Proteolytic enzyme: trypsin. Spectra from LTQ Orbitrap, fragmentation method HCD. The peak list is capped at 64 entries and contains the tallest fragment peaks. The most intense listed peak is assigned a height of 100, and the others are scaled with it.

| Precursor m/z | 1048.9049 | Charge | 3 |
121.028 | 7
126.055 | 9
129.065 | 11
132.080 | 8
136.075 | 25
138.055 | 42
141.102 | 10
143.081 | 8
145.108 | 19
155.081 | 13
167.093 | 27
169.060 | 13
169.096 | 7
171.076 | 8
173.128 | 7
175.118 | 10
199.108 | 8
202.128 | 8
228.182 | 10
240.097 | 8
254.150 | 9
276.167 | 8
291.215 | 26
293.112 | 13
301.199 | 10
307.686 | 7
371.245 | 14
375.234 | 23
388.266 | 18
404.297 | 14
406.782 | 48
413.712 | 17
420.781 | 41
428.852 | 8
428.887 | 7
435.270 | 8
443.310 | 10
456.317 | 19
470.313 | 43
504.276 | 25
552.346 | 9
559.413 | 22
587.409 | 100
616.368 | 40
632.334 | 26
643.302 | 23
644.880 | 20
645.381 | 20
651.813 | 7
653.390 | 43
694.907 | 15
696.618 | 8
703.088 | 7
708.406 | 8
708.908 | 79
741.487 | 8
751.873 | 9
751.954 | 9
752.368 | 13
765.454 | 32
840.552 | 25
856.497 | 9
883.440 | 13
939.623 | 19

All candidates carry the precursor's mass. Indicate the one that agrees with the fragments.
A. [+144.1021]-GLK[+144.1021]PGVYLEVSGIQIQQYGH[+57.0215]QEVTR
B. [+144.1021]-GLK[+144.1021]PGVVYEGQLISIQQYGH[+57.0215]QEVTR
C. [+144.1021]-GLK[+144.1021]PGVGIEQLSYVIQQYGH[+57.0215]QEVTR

Chosen: B ([+144.1021]-GLK[+144.1021]PGVVYEGQLISIQQYGH[+57.0215]QEVTR).

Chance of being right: 85%
Ion assignments: b3 587.41, b11^2 708.91, b7^2 470.31, b6^2 420.78, b9^2 616.37, b12^2 765.45, y5 632.33, y4 504.28, b6 840.55, imm Y 136.08, y10-17^2 643.30, y3 375.23, a3 559.41, b10^2 13C 645.38, b10^2 644.88, tag ion 145.11, b7 939.62, y6^2 413.71, b5^2 371.25, y7 883.44, int(PG) 155.08, int(YE) 293.11, y1 175.12, y12^2 751.87, b14-18^2 856.50, int(PGV) 254.15, b5 741.49, b1 202.13, y2 276.17, y10^2 651.81